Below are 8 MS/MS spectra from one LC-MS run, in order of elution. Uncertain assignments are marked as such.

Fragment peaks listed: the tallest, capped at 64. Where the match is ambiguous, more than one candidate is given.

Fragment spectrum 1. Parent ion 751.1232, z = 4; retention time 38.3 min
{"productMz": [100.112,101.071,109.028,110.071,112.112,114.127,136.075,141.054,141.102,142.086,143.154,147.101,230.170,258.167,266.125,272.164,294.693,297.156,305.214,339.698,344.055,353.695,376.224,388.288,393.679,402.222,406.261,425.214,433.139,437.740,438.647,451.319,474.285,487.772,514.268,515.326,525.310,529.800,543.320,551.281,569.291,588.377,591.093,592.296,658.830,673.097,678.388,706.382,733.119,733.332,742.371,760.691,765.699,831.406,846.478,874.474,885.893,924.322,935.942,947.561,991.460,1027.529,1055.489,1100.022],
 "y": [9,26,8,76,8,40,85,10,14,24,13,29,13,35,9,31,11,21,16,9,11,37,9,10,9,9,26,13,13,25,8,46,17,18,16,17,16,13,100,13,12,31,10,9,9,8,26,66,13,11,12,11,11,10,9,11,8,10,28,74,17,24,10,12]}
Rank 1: (tmtpro)-THYPAQQGEYQTHQPVY(ph)HK(tmtpro) with an M+1 precursor (55%); or (tmtpro)-THYPAQQGEY(ph)QTHQPVYHK(tmtpro) with an M+1 precursor (35%)
The peaks do not settle the modification site.
Protein: BAG family molecular chaperone regulator 3 (BAG3, O95817)
Assignments under the best match: 101.071: Imm-Q, 110.071: Imm-H, 136.075: Imm-Y, 266.125: int(HQ), 272.164: b2^2+, 294.693: y2^2+, 297.156: int(PAQ), 305.214: cleaved tag, 353.695: b3^2+, 402.222: b4^2+, 406.261: b1, 425.214: int(PAQQ), 437.740: b5^2+, 451.319: y1, 514.268: y5^2+, 515.326: a2, 525.310: b2-H2O, 543.320: b2, 588.377: y2, 658.830: b9^2+, 678.388: a3, 706.382: b3, 765.699: y16^3+, 831.406: y3, 846.478: a5, 874.474: b5, 935.942: y12^2+, 991.460: y13-NH3^2+, 1027.529: y5, 1055.489: y14-NH3^2+

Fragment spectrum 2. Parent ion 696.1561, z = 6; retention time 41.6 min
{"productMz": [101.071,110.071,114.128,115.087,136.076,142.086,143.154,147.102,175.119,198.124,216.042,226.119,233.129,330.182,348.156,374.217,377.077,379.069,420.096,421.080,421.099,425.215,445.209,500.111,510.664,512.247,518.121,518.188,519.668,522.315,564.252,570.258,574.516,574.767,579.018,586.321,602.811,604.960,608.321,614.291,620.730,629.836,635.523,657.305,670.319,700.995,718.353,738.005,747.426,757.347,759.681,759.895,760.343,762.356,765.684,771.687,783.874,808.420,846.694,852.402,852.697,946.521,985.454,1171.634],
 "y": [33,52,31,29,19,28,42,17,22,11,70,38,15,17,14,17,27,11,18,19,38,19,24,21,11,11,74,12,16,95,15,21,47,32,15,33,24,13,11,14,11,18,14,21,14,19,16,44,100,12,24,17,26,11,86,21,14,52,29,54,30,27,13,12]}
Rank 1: (tmtpro)-SSEPVREDSSGMHHENQTY(ph)PPYSPQAQPQPIHR with an M+1 precursor (95%)
Modifications: a TMTpro tag on the N-terminus and phosphorylation on Y19
Calculated monoisotopic mass: 4169.8976 Da
Protein: Tight junction protein 1 (TJP1, Q07157)
Assignments: 101.071: Imm-Q, 110.071: Imm-H, 136.076: Imm-Y, 175.119: y1, 198.124: int(PQ-CO), 216.042: Imm-Y(ph), 226.119: int(PQ), 348.156: int(PYS), 374.217: y6^2+, 425.215: int(PQAQ), 445.209: int(PPYS), 522.315: y4, 586.321: y10^2+, 602.811: b8^2+, 608.321: b3, 614.291: b14^3+, 629.836: y11^2+, 657.305: b15^3+, 670.319: int(PPYSPQ), 718.353: b11^2+, 738.005: b17^3+, 747.426: y6, 759.895: y13^2+, 771.687: b18^3+, 783.874: b12^2+, 808.420: y14^2+, 852.402: b13^2+, 852.697: b19^3+, 946.521: y8, 985.454: b15^2+, 1171.634: y10

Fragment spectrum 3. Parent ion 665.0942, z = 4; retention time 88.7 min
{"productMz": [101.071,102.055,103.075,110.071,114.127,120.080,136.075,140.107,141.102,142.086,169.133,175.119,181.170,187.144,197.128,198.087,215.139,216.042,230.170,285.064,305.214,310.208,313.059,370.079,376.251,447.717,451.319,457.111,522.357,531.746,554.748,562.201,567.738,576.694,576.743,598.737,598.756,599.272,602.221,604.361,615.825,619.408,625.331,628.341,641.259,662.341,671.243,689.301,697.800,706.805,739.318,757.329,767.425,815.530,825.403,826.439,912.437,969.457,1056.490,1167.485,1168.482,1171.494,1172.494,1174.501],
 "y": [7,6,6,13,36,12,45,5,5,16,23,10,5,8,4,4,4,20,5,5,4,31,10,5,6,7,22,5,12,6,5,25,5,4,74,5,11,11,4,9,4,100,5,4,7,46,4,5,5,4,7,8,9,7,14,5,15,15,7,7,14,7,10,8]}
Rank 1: (tmtpro)-ANGDYSGSY(ph)LTLSQPVPAK(tmtpro) with an M+1 precursor (98%)
Modifications: a TMTpro tag on the N-terminus, phosphorylation on Y9 and a TMTpro tag on K19
Calculated monoisotopic mass: 2655.3442 Da
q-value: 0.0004
Protein: Pleckstrin homology-like domain family B member 2 (PHLDB2, Q86SQ0)
Assignments: 101.071: Imm-Q, 136.075: Imm-Y, 216.042: Imm-Y(ph), 305.214: cleaved tag, 310.208: y3^2+, 376.251: b1, 451.319: y1, 522.357: y2, 619.408: y3, 662.341: b4, 815.530: y5, 825.403: b5, 912.437: b6, 969.457: b7, 1056.490: b8

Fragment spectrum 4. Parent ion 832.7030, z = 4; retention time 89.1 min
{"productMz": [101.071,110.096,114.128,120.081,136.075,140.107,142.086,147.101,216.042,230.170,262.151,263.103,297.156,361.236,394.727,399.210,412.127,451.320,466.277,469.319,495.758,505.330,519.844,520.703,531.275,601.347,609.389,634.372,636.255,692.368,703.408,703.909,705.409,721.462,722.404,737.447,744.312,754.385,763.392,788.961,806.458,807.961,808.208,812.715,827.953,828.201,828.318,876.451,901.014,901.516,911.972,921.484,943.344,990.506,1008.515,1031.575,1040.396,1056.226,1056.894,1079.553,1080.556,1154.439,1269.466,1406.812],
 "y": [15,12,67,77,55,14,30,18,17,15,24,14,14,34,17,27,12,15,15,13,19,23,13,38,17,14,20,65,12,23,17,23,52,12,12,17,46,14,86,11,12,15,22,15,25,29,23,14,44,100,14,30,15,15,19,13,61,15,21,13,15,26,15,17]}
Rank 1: (tmtpro)-K(tmtpro)TVTY(ph)EDPQ(deam)AVGGLASALDNRK(tmtpro) with an M+1 precursor (40%)
Assignments: 136.075: Imm-Y, 216.042: Imm-Y(ph), 361.236: y3^2+, 451.320: y1, 469.319: b3^2+, 519.844: b4^2+, 601.347: y15^3+, 703.408: y11^2+, 703.909: y11^2+ 13C, 721.462: y3, 754.385: b7-H2O^2+, 763.392: b7^2+, 807.961: prec-H3PO4^4+, 808.208: prec-H3PO4^4+ 13C, 827.953: prec-H2O^4+, 828.201: prec-NH3^4+, 901.516: y15^2+

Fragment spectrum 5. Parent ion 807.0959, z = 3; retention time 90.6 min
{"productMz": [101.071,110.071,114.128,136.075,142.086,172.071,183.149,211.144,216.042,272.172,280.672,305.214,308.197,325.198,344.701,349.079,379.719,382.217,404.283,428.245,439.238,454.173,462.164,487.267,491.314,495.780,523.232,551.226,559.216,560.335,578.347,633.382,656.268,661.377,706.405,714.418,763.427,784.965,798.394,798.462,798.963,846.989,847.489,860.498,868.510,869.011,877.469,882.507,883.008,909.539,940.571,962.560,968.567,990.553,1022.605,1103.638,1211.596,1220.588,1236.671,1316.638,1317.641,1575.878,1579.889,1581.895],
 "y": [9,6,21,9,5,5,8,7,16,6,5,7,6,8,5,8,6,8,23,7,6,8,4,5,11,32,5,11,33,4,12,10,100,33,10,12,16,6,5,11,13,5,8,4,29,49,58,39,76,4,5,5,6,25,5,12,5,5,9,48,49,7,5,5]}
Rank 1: (tmtpro)-VSSQGNLIPARPAPAPPLY(ph)S (99%)
Modifications: a TMTpro tag on the N-terminus and phosphorylation on Y19
Calculated monoisotopic mass: 2418.2633 Da
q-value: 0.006
Protein: Disintegrin and metalloproteinase domain-containing protein 9 (ADAM9, Q13443)
Termini: one end was not made by the enzyme
Assignments: 101.071: Imm-Q, 136.075: Imm-Y, 172.071: int(GN), 183.149: int(IP-CO), 211.144: int(IP), 216.042: Imm-Y(ph), 305.214: cleaved tag, 308.197: int(PPL), 325.198: int(PAR), 349.079: y2, 404.283: b1, 454.173: int(PLY(ph)), 462.164: y3, 491.314: b2, 551.226: int(PPLY(ph)), 559.216: y4, 560.335: b3-H2O, 578.347: b3, 656.268: y5, 706.405: b4, 714.418: b11^2+, 763.427: b5, 798.462: b13^2+, 798.963: b13^2+ 13C, 846.989: b14^2+, 847.489: b14^2+ 13C, 877.469: b6, 882.507: b15^2+, 883.008: b15^2+ 13C, 962.560: a7, 990.553: b7, 1103.638: b8, 1316.638: y12, 1317.641: y12 13C

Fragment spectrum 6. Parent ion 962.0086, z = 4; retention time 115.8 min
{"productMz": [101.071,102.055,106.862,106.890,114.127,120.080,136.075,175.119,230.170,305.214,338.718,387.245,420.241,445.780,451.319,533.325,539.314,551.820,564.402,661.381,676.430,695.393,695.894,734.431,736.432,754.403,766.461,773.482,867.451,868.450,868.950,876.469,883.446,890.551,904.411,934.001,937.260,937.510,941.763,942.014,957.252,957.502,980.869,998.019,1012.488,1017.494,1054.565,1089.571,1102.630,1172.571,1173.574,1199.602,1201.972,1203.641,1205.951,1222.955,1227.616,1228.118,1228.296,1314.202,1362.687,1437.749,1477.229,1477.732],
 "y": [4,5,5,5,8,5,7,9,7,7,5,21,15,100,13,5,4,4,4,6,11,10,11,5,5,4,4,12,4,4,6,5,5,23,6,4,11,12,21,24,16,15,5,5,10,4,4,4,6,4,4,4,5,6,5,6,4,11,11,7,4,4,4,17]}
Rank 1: (tmtpro)-DLQY(ph)ITVSK(tmtpro)EELSSGDSLSPDPWK(tmtpro)R with an M+2 precursor (90%)
Modifications: a TMTpro tag on the N-terminus, phosphorylation on Y4, a TMTpro tag on K9 and a TMTpro tag on K24
Calculated monoisotopic mass: 3841.9961 Da
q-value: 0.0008
Protein: Afadin (AFDN, P55196)
Assignments: 101.071: Imm-Q, 102.055: Imm-E, 136.075: Imm-Y, 175.119: y1, 305.214: cleaved tag, 420.241: b1, 445.780: y4^2+, 533.325: b2, 551.820: y6^2+, 661.381: b3, 695.393: y9^2+, 695.894: y9^2+ 13C, 868.450: y13^2+, 868.950: y13^2+ 13C, 890.551: y4, 904.411: b4, 957.252: prec-NH3^4+, 957.502: prec-NH3^4+ 13C, 998.019: b11^2+, 1017.494: b5, 1054.565: b12^2+, 1089.571: b13-NH3^2+, 1102.630: y6, 1199.602: b7-H2O, 1227.616: b16^2+, 1228.118: b16^2+ 13C, 1362.687: b19-NH3^2+, 1477.229: b21^2+, 1477.732: b21^2+ 13C

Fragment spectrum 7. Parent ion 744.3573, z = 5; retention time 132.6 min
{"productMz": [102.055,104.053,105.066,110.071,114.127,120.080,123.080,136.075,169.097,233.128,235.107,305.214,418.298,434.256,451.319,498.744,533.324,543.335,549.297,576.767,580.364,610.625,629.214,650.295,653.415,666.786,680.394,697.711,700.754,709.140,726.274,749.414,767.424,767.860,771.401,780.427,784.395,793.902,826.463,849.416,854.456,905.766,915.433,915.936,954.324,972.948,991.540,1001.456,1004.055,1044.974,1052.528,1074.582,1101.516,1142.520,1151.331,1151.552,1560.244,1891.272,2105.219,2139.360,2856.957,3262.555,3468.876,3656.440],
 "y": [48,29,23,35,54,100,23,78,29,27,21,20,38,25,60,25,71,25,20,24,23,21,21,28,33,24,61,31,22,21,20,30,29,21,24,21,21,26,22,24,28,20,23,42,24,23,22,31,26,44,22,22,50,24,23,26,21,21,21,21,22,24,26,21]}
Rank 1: (tmtpro)-EVFSSC(cam)SSEVVLSGDDEEY(ph)QRIYTTK(tmtpro) with an M+1 precursor (65%); or (tmtpro)-EVFSSC(cam)SSEVVLSGDDEEYQRIY(ph)TTK(tmtpro) with an M+1 precursor (30%)
The peaks do not settle the modification site.
Protein: Neuroblast differentiation-associated protein AHNAK (AHNAK, Q09666)
Assignments under the best match: 102.055: Imm-E, 120.080: Imm-F, 136.075: Imm-Y, 235.107: int(FS), 305.214: cleaved tag, 434.256: b1, 451.319: y1, 533.324: b2, 543.335: y6^2+, 610.625: y11^3+, 653.415: y3, 680.394: b3, 749.414: b4-H2O, 767.424: b4, 784.395: y9-H2O^2+, 826.463: a5, 854.456: b5, 915.433: y11^2+, 915.936: y11^2+ 13C, 972.948: y12^2+, 1001.456: y13^2+, 1044.974: y14^2+, 1101.516: b7

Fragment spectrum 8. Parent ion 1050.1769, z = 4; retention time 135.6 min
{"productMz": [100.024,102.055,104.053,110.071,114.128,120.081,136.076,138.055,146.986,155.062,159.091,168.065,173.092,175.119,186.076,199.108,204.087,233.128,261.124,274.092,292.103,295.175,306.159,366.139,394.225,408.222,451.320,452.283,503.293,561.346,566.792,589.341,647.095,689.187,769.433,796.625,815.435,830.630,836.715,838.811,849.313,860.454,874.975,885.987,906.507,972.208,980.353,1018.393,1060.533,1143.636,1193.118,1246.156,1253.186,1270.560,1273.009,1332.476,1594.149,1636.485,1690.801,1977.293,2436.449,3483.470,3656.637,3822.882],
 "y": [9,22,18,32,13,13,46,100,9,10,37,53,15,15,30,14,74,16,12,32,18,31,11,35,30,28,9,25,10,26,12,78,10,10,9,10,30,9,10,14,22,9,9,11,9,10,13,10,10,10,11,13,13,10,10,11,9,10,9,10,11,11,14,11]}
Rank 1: (tmtpro)-FHPEPYGLEDDQRSMGYDDLDY(ph)GMMSDY(ph)GTAR with an M+2 precursor (40%); or (tmtpro)-FHPEPYGLEDDQRSMGY(ph)DDLDYGMMSDY(ph)GTAR with an M+2 precursor (20%)
The peaks do not settle the modification site.
Assignments under the best match: 102.055: Imm-E, 104.053: Imm-M, 110.071: Imm-H, 120.081: Imm-F, 136.076: Imm-Y, 175.119: y1, 295.175: b2^2+, 408.222: b4^2+, 452.283: b1, 561.346: a2, 566.792: b7^2+, 589.341: b2, 815.435: b4, 849.313: y7, 980.353: y8, 1270.560: b19-NH3^2+

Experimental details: In terms of species, the sample is from Homo sapiens. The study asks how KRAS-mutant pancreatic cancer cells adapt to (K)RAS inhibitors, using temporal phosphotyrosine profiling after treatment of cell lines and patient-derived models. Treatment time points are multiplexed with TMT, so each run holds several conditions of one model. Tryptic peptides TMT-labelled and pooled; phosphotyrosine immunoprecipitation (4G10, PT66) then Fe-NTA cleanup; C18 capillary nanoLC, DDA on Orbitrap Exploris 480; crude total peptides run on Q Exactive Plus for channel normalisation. The sample: strain: Panc 04.03; material: pancreatic cancer cells. Protease used: trypsin. The mass spectrometer used was Orbitrap Exploris 480, with HCD as the fragmentation method.